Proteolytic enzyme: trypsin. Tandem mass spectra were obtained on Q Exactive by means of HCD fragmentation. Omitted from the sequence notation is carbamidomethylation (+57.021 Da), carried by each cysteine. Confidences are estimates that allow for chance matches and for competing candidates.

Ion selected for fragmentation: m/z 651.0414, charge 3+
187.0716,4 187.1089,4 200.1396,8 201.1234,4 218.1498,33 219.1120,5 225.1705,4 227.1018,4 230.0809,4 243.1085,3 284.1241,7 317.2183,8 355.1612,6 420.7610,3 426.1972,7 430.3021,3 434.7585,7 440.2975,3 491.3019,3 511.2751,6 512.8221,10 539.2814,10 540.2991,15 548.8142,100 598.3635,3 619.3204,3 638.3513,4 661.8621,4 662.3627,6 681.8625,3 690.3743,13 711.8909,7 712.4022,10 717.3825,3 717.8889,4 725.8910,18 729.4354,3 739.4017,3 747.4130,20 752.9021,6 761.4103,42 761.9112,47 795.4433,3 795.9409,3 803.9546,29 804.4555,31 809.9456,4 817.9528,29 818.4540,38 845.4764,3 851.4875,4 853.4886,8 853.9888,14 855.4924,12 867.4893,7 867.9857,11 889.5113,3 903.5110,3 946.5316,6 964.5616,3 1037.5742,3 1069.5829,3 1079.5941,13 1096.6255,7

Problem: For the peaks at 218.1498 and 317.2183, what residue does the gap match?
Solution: A difference of 99.0685 is observed; it matches valine (V), residue mass 99.0684.

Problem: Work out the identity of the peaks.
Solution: y(2) +AK (218.1498), y(3) +V (317.2183), y(4) +L (430.3021), y(9) (855.4924), b(4) (440.2975), b(6) +AS (598.3635), b(8)++ +NR (434.7585), b(9)++ +L (491.3019), b(10) +D (1096.6255), b(10)++ (548.8142), b(12)++ +PE (661.8621), b(13)++ +G (690.3743), b(14)++ +A (725.8910), b(15)++ +A (761.4103), b(16)++ +L (817.9528), b(17)++ +V (867.4893), y(2)-H2O (200.1396), y(2)-NH3 (201.1234), y(14)-H2O++ (711.8909), y(15)-H2O++ (747.4130), y(16)-H2O++ (803.9546), b(8)-NH3 (851.4875), b(9)-NH3 (964.5616), b(10)-NH3 (1079.5941), b(10)-NH3++ (540.2991), b(13)-NH3++ (681.8625), b(14)-NH3++ (717.3825), b(15)-NH3++ (752.9021), int. EG (187.0716), int. PE (227.1018), int. PEG (284.1241), int. PEGA (355.1612), int. PEGAA (426.1972), int. PEGAAL (539.2814), b(12)++ iso1 (662.3627), b(14)-NH3++ iso1 (717.8889), b(15)++ iso1 (761.9112), y(16)-H2O++ iso1 (804.4555), b(16)++ iso1 (818.4540), b(17)++ iso1 (867.9857)

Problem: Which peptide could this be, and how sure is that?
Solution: RLGLASNRLDPEGAALVAK
Est. probability: 99%